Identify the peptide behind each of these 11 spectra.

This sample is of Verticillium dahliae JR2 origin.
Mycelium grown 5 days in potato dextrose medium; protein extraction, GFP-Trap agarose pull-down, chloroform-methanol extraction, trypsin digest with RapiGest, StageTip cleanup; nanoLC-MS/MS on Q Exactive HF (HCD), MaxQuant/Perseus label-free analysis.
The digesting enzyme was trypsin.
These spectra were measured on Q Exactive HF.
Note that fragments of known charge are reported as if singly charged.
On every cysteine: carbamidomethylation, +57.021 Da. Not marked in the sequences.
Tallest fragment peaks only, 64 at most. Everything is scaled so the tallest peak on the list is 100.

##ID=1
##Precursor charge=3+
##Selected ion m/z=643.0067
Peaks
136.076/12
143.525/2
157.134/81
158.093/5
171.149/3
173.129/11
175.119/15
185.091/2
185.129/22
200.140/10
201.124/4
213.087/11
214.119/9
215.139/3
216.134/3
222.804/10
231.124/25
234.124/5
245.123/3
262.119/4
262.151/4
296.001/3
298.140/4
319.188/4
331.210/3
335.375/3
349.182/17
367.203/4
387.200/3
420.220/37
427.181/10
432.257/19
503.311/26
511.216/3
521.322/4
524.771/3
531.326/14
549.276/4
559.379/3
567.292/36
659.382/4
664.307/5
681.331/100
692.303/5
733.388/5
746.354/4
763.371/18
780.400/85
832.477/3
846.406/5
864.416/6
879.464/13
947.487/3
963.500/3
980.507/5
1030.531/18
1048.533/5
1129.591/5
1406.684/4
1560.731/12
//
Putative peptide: AIAKHPDVDTVVNFASSR
P(correct): 0.99
Bonds covered: 13 of 17
Protein match: ATP citrate synthase (BJF96_g365, A0A2J8D2Y1)
Annotation: 157.134 a(2), 158.093 y(1)-NH3, 173.129 int. TV-CO, 175.119 y(1), 185.091 int. PD-CO, 185.129 b(2), 200.140 int. AK, 201.124 int. TV, 213.087 int. PD, 214.119 int. VN, 234.124 int. NF-CO, 245.123 y(2)-NH3, 262.119 int. NF, 262.151 y(2), 349.182 y(3), 367.203 b(7)++, 420.220 y(4), 427.181 int. PDVD, 503.311 b(5)-H2O, 521.322 b(5), 524.771 b(10)++, 549.276 y(5)-H2O, 567.292 y(5), 664.307 y(6)-NH3, 681.331 y(6), 733.388 b(7), 763.371 y(7)-NH3, 780.400 y(7), 832.477 b(8), 879.464 y(8), 947.487 b(9), 963.500 y(9)-NH3, 980.507 y(9), 1030.531 b(10)-H2O, 1048.533 b(10), 1129.591 b(11)-H2O, 1406.684 y(13)

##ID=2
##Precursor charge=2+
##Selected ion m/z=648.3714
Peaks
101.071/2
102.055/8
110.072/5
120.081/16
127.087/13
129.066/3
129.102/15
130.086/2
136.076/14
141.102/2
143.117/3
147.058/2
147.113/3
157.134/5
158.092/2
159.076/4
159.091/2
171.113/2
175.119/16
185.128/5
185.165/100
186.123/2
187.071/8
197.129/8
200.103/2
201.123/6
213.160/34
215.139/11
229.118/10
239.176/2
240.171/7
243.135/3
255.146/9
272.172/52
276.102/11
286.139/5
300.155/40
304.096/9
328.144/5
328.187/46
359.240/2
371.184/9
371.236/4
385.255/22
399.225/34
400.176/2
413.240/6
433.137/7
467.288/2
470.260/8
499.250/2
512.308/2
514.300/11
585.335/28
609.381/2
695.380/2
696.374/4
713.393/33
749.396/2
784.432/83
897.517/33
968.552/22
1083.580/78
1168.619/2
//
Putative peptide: VIDALAQAEIPR
P(correct): 0.99
Bonds covered: 10 of 11
Annotation: 101.071 Q immonium, 102.055 E immonium, 157.134 int. AL-CO, 158.092 y(1)-NH3, 159.076 int. DA-CO, 175.119 y(1), 185.128 int. AL, 185.165 a(2), 187.071 int. DA, 200.103 int. AQ, 201.123 int. ID-CO, 213.160 b(2), 215.139 int. EI-CO, 229.118 int. ID, 243.135 int. EI, 255.146 y(2)-NH3, 272.172 y(2), 300.155 int. IDA, 328.187 b(3), 385.255 y(3), 399.225 b(4), 413.240 int. IDAL, 512.308 b(5), 514.300 y(4), 585.335 y(5), 695.380 y(6)-H2O, 696.374 y(6)-NH3, 713.393 y(6), 784.432 y(7), 897.517 y(8), 968.552 y(9), 1083.580 y(10)

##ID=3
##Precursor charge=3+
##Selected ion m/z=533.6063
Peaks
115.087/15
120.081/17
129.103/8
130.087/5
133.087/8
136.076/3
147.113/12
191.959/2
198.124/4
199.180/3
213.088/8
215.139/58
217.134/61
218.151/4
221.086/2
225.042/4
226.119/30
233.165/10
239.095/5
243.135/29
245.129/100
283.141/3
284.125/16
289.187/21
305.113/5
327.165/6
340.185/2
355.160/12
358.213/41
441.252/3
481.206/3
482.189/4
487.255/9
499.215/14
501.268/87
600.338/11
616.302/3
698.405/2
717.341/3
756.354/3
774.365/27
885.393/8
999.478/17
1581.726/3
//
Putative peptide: IEPFLPQGTDPDAAK
P(correct): 0.99
Bonds covered: 11 of 14
Protein match: RFX-type winged-helix domain-containing protein (BJF96_g1402, A0A2J8E2X3)
Annotation: 120.081 F immonium, 129.103 y(1)-H2O, 130.087 y(1)-NH3, 147.113 y(1), 198.124 int. PQ-CO, 213.088 int. DP, 215.139 a(2), 217.134 int. PF-CO, 218.151 y(2), 226.119 int. PQ, 243.135 b(2), 245.129 int. PF, 283.141 int. PQG, 284.125 int. PDA, 289.187 y(3), 340.185 b(3), 355.160 int. PDAA, 358.213 int. PFL, 487.255 b(4), 499.215 int. PQGTD, 501.268 y(5), 600.338 b(5), 616.302 y(6), 717.341 y(7), 756.354 y(8)-H2O, 774.365 y(8), 885.393 y(9)-NH3, 999.478 y(10)

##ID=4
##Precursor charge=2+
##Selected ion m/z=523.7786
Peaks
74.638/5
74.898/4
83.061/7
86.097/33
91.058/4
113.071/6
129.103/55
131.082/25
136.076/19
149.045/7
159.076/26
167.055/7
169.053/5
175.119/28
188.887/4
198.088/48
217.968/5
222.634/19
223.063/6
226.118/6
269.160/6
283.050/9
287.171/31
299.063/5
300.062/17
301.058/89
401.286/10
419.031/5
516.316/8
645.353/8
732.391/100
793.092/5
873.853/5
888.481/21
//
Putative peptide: ASGVSEDLIR
P(correct): 0.99
Bonds covered: 6 of 9
Protein match: O-acetylhomoserine aminocarboxypropyltransferase (BJF96_g5027, A0A2J8F474)
Annotation: 86.097 L/I immonium, 131.082 a(2), 159.076 b(2), 175.119 y(1), 198.088 b(3)-H2O, 401.286 y(3), 516.316 y(4), 645.353 y(5), 732.391 y(6), 888.481 y(8)

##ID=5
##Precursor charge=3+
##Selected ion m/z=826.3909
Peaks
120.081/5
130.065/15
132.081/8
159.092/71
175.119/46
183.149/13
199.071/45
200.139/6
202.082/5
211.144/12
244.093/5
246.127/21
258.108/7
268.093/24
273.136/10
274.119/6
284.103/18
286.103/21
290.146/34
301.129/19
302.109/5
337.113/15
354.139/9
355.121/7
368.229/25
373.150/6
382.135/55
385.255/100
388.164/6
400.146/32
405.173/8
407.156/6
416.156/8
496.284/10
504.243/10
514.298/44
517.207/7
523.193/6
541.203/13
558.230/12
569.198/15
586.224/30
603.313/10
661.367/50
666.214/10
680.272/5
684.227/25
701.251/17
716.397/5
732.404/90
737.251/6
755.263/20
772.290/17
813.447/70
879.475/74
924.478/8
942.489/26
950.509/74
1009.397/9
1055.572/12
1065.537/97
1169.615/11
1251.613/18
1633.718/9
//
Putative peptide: CINEYAEEIWNIEPLVVDDR
P(correct): 0.99
Bonds covered: 15 of 19
Annotation: 159.092 W immonium, 175.119 y(1), 246.127 a(2), 274.119 b(2), 290.146 y(2), 388.164 b(3), 405.173 y(3), 407.156 int. NEY, 504.243 y(4), 517.207 b(4), 603.313 y(5), 680.272 b(5), 716.397 y(6), 813.447 y(7), 924.478 y(8)-H2O, 942.489 y(8), 1009.397 b(8), 1055.572 y(9), 1169.615 y(10)

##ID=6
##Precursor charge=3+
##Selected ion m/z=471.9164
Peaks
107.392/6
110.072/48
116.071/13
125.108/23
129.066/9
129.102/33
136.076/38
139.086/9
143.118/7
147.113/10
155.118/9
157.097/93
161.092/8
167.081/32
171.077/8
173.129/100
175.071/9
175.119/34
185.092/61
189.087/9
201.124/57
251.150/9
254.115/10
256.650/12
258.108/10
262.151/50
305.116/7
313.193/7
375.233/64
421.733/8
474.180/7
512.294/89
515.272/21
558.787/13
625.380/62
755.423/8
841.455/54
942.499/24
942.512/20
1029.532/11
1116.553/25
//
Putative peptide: LSPSSTSELHISR
P(correct): 0.99
Bonds covered: 10 of 12
Annotation: 110.072 H immonium, 157.097 int. SP-CO, 161.092 int. ST-CO, 167.081 int. SP-H2O, 171.077 int. ST-H2O, 173.129 a(2), 175.071 int. SS, 175.119 y(1), 185.092 int. SP, 189.087 int. ST, 201.124 b(2), 251.150 int. LH, 256.650 y(4)++, 262.151 y(2), 313.193 y(5)++, 375.233 y(3), 512.294 y(4), 515.272 y(9)++, 558.787 y(10)++, 625.380 y(5), 841.455 y(7), 942.499 y(8), 1029.532 y(9), 1116.553 y(10)

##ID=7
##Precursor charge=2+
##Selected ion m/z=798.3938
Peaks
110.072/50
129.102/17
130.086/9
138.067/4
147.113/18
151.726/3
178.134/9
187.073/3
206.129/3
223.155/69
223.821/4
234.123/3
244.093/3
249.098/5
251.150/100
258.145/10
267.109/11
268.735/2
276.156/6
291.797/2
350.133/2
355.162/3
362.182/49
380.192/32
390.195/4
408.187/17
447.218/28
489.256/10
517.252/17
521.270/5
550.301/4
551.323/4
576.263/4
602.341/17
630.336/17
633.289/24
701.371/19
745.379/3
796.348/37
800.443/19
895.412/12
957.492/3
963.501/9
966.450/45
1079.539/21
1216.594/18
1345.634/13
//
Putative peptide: HLEHIAVYGEGNEK
P(correct): 0.99
Bonds covered: 12 of 13
Annotation: 110.072 H immonium, 129.102 y(1)-H2O, 130.086 y(1)-NH3, 147.113 y(1), 187.073 int. GE, 223.155 a(2), 244.093 int. NE, 249.098 int. EH-H2O, 251.150 b(2), 258.145 y(2)-H2O, 267.109 int. EH, 276.156 y(2), 350.133 int. YGE, 362.182 b(3)-H2O, 380.192 b(3), 390.195 y(3), 447.218 y(4), 489.256 a(4), 517.252 b(4), 576.263 y(5), 602.341 a(5), 630.336 b(5), 633.289 y(6), 701.371 b(6), 796.348 y(7), 800.443 b(7), 895.412 y(8), 963.501 b(8), 966.450 y(9), 1079.539 y(10), 1216.594 y(11), 1345.634 y(12)

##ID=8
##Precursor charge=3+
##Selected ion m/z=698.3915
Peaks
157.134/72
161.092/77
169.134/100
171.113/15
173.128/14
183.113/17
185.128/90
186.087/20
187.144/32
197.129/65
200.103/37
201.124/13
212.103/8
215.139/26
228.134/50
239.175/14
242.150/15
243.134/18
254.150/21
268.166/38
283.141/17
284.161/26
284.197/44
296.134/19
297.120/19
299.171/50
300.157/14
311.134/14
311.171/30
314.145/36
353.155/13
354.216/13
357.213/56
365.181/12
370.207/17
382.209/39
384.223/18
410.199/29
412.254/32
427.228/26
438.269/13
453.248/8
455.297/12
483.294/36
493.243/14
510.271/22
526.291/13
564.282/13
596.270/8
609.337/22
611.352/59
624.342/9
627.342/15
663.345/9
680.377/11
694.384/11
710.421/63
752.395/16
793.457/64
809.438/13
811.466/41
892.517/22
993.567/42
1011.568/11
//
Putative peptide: ALVQAGAVTVTLEGIQANPVAA
P(correct): 0.90
Bonds covered: 9 of 21
Annotation: 157.134 a(2), 161.092 y(2), 185.128 b(2), 200.103 int. AGA, 228.134 int. GAV, 242.150 y(3)-H2O, 268.166 int. PVA, 283.141 int. ANP, 284.197 b(3), 299.171 int. VQA, 300.157 int. LEG, 311.171 int. NPV, 314.145 int. QAN, 357.213 y(4), 370.207 int. GIQA, 382.209 int. ANPV, 412.254 b(4), 427.228 int. IQAN, 455.297 a(5), 483.294 b(5), 611.352 b(7), 710.421 b(8), 793.457 b(9)-H2O, 811.466 b(9), 892.517 b(10)-H2O, 993.567 b(11)-H2O

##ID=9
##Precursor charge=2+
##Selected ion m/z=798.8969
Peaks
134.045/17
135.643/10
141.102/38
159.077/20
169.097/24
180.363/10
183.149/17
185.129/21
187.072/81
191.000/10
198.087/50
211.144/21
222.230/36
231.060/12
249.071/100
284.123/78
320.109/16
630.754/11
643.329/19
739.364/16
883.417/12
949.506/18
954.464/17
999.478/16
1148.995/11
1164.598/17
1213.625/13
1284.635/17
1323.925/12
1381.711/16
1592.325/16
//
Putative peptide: GSAPADVERAPLLADD
P(correct): 0.99
Bonds covered: 9 of 15
Protein match: ATP synthase F0 (BJF96_g10241, A0AA45AGH2)
Annotation: 134.045 y(1), 198.087 b(3)-H2O, 231.060 y(2)-H2O, 249.071 y(2), 284.123 int. PAD, 320.109 y(3), 643.329 y(6), 883.417 b(9), 954.464 b(10), 1164.598 b(12), 1213.625 y(11), 1284.635 y(12), 1381.711 y(13)

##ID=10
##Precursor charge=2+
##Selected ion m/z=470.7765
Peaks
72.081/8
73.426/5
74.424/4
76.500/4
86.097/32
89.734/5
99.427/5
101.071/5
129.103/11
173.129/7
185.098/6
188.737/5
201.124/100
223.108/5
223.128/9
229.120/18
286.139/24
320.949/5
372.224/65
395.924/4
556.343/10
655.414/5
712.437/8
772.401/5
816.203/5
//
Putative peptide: DLGVLAPGAK
P(correct): 0.90
Bonds covered: 4 of 9
Annotation: 72.081 V immonium, 86.097 L/I immonium, 129.103 y(1)-H2O, 201.124 a(2), 229.120 b(2), 286.139 b(3), 372.224 y(4), 556.343 y(6), 655.414 y(7), 712.437 y(8)

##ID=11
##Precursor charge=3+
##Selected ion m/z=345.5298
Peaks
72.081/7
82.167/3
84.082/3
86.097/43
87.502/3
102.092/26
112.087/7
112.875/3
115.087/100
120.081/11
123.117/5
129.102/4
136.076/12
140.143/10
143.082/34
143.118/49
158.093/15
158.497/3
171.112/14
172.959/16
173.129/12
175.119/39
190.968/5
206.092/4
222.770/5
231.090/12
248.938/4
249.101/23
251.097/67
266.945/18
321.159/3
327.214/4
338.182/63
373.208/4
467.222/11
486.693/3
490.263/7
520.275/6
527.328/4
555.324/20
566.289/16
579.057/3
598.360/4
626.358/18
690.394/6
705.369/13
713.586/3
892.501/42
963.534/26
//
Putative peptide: AAGLRVEYR
P(correct): 0.99
Bonds covered: 6 of 8
Annotation: 72.081 V immonium, 86.097 L/I immonium, 112.087 R-NH3 immonium, 115.087 a(2), 136.076 Y immonium, 143.082 b(2), 143.118 int. GL-CO, 158.093 y(1)-NH3, 171.112 int. GL, 175.119 y(1), 321.159 y(2)-NH3, 327.214 int. GLR, 338.182 y(2), 467.222 y(3), 566.289 y(4), 705.369 y(5)-NH3, 892.501 y(7), 963.534 y(8)